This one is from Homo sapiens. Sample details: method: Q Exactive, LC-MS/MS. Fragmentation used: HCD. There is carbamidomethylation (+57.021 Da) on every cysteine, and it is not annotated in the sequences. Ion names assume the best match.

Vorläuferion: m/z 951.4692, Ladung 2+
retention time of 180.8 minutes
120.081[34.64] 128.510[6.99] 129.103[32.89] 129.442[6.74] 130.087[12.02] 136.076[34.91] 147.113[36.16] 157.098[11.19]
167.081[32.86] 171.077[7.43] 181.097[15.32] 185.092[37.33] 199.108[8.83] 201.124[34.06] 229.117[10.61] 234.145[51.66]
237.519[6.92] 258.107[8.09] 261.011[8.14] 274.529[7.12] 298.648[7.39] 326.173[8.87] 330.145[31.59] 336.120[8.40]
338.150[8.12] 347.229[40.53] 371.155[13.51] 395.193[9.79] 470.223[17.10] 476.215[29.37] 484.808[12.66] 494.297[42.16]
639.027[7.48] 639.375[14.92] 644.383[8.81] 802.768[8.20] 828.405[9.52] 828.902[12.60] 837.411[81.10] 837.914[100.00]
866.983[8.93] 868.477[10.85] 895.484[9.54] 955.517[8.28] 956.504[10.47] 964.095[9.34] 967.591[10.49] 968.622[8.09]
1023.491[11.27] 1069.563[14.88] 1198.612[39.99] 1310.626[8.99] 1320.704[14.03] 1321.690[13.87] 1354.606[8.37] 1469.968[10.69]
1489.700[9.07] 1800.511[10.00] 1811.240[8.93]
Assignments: y1+ +K at 147.113, y2+ +S at 234.145, y3+ +L at 347.229, y4+ +F at 494.297, y7+ +NFL at 868.477, y8+ +S at 955.517, y9+ +N at 1069.563, y10+ +E at 1198.612, y14++ at 837.411, b2+ +DL at 229.117, b3+ +P at 326.173, y1-H2O+ at 129.103, y1-NH3+ at 130.087, y14-H2O++ at 828.405, y14-NH3++ at 828.902, b4-H2O+ at 395.193, a2+ at 201.124, int. PS-CO at 157.098, int. PS-H2O at 167.081, int. PS at 185.092, int. QE at 258.107, int. PSYQ at 476.215, immonium F at 120.081, immonium Y at 136.076, y14++ isotope at 837.914
Peptide call: DLPSYQENSNFLFLSK
Certainty: 99%
Elemental formula: C87H128N20O28
Precursor error: +1.7 ppm
Protein: Arylacetamide deacetylase (AADAC, P22760)
Measured neutral mass: 1900.924 Da